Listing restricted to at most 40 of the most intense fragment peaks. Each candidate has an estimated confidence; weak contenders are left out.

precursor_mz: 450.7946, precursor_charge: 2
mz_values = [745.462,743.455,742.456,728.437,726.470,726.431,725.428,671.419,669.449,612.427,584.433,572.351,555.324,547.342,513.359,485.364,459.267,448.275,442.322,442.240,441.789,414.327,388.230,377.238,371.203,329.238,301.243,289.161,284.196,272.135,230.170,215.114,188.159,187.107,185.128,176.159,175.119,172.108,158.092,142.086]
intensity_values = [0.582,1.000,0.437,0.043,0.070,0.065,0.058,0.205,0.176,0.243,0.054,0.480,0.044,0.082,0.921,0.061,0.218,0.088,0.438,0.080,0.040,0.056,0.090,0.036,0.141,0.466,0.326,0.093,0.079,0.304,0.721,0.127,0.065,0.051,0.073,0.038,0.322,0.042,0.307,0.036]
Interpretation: [TMT6plex]-VILGGGR - possible, 50%; alternatively [TMT6plex]-VLIGGGR - possible, 50%
Precursor neutral mass: 899.575 Da
Ion assignments (first sequence):
- y1, 175.119
- y3, 289.161
- y5, 459.267
- y6, 572.351
- b1, 329.238
- b2, 442.322
- b4, 612.427
- b5, 669.449
- b6, 726.470
- y1-NH3, 158.092
- y2-NH3, 215.114
- y3-NH3, 272.135
- y5-NH3, 442.240
- y6-NH3, 555.324
- a1, 301.243
- a2, 414.327
- a4, 584.433
- precursor-H2O 2+, 441.789
- internal-ILG, 284.196
- cleaved tag, 230.170

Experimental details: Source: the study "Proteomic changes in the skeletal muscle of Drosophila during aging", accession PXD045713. The sample was sourced from Drosophila melanogaster. Recorded for this sample: run type: fraction series; strain: w1118; material: thorax (skeletal muscle), male; mixed conditions: age 1 week and 8 weeks; fraction: 2. Digested with trypsin. Peptides were fragmented with HCD and the spectra were recorded on Orbitrap Fusion.